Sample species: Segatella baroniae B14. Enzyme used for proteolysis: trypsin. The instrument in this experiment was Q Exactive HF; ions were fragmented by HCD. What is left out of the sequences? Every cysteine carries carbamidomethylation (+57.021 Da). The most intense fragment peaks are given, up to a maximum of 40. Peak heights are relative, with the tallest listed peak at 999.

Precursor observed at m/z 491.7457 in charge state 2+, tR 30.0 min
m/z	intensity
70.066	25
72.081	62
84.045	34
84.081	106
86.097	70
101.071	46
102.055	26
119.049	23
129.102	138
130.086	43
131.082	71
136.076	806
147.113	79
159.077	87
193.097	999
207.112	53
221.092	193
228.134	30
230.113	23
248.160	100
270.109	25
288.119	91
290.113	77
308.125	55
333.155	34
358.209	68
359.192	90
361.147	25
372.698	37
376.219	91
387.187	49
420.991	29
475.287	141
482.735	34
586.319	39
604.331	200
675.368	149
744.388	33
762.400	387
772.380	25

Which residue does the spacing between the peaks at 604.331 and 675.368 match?
The residue mass of alanine (A) is 71.037, which matches the gap of 71.037.

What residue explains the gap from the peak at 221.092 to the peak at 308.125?
The gap amounts to 87.033; the matching residue is serine (S) at residue mass 87.032.

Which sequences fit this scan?
GYSAEVQTK
Confidence: very high, 99%
Also possible: -

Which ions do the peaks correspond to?
147.113	y1
248.160	y2
376.219	y3
475.287	y4
604.331	y5
675.368	y6
762.400	y7
221.092	b2
308.125	b3
129.102	y1-H2O
130.086	y1-NH3
358.209	y3-H2O
359.192	y3-NH3
586.319	y5-H2O
744.388	y7-H2O
372.698	y7-H2O++
290.113	b3-H2O
361.147	b4-H2O
193.097	a2
482.735	parent-H2O++
131.082	int SA-CO
159.077	int SA
228.134	int VQ
230.113	int QT
270.109	int SAE-H2O
288.119	int SAE
387.187	int SAEV
72.081	imm(V)
84.045	imm(E-H2O)
84.081	imm(K-NH3)
101.071	imm(Q)
102.055	imm(E)
136.076	imm(Y)